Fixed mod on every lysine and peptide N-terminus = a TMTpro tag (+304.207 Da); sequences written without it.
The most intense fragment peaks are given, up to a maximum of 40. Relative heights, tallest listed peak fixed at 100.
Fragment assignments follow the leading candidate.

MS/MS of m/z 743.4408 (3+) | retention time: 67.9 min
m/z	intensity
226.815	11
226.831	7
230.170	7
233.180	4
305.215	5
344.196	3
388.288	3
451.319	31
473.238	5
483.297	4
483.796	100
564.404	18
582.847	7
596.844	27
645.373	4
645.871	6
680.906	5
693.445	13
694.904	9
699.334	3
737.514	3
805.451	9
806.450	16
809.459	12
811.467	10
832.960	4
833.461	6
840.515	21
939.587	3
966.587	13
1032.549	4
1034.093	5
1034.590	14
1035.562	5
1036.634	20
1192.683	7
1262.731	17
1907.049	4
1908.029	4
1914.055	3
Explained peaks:
y1 +K	451.319
y2 +I	564.404
y3 +E	693.445
y4 +F	840.515
y5 +V	939.587
y6 +P	1036.634
y8 +PE	1262.731
b1 +K	737.514
b3 +ND	966.587
b3²⁺	483.796
b5 +PE	1192.683
b5²⁺	596.844
b6²⁺ +P	645.373
b7²⁺ +V	694.904
b9²⁺ +FE	832.960
PVF internal	344.196
EPVF internal	473.238
PEPVFE internal	699.334
intact tag	305.215
b6²⁺ M+1	645.871
b9²⁺ M+1	833.461
Ranking:
1. KNDPEPVFEIK, probability 0.99
Modifications: only the fixed ones; Monoisotopic mass: 2227.3034 Da; Mass error: -1.3 ppm; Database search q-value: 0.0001; Protein: Uncharacterized protein (Bd3832, Q6MGT9); Location: 357-367; Precursor neutral mass: 2227.301 Da

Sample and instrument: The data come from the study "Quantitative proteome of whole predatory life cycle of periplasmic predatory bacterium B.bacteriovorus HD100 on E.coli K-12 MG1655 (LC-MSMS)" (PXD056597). The origin of the sample is Bdellovibrio bacteriovorus HD100. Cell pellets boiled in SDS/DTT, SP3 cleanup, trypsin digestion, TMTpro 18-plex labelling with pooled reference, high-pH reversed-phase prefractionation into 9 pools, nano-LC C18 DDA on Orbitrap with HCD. Sample details: strain: HD100 and K-12 MG1655; material: cell pellet; genotype: wild type; medium: Ca/HEPES buffer. The peptides come from proteins digested with trypsin. The instrument used was Orbitrap Fusion Lumos.